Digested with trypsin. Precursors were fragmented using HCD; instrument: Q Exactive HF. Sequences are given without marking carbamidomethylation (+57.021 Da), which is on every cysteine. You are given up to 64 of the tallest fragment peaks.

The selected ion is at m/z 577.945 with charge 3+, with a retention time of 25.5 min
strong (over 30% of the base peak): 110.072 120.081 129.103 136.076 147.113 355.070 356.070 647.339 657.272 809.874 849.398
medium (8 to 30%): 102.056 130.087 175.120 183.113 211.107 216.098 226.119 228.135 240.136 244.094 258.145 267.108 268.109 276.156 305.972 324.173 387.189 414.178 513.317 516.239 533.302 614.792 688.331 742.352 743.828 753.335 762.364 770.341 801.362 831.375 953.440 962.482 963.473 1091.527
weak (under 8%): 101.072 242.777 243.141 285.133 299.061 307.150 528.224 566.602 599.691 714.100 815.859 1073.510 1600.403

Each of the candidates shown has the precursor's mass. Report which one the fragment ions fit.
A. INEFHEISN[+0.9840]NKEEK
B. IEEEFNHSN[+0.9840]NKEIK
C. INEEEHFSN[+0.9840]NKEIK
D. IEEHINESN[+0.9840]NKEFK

A.

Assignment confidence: 98%
Ion assignments: 147.11: y1; 276.16: y2; 647.34: y5; 324.17: y5^2; 762.36: y6; 849.40: y7; 962.48: y8; 1091.53: y9; 614.79: y10^2; 688.33: y11^2; 809.87: y13^2; 228.14: b2; 129.10: y1-H2O; 130.09: y1-NH3; 258.15: y2-H2O; 387.19: y3-H2O; 1073.51: y9-H2O; 801.36: y13-NH3^2; 211.11: b2-NH3; 953.44: b8-NH3; 216.10: internal NE-CO; 244.09: internal NE; 267.11: internal HE; 285.13: internal FH; 414.18: internal EFH; 528.22: internal NEFH; 102.06: imm E; 110.07: imm H; 120.08: imm F